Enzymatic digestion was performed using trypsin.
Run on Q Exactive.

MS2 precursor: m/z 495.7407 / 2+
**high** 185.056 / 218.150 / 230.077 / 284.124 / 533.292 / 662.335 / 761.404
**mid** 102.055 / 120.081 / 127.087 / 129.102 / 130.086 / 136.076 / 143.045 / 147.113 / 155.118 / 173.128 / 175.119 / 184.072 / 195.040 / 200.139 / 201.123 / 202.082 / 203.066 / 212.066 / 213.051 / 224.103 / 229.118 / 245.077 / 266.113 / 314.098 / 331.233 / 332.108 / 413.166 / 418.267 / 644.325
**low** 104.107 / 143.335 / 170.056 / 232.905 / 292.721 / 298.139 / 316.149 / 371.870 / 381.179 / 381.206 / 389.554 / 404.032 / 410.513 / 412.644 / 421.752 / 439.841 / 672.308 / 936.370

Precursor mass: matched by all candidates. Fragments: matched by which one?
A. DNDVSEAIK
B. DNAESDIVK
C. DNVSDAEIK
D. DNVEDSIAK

D. Matched b and y fragment ions: 5 for A, 4 for B, 5 for C and 9 for D.

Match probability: 99%
Fragment matches: y_1 at 147.11, y_2 at 218.15, y_3 at 331.23, y_4 at 418.27, y_5 at 533.29, y_6 at 662.34, y_7 at 761.40, y_7(2+) at 381.21, b_2 at 230.08, y_1-H2O at 129.10, y_1-NH3 at 130.09, y_2-H2O at 200.14, y_2-NH3 at 201.12, y_6-H2O at 644.33, b_2-H2O at 212.07, b_2-NH3 at 213.05, a_2 at 202.08, int. DS-H2O at 185.06, int. DS at 203.07, int. VE at 229.12, int. ED at 245.08, int. DSI-H2O at 298.14, int. EDS-H2O at 314.10, int. DSI at 316.15, int. EDS at 332.11, imm. E at 102.06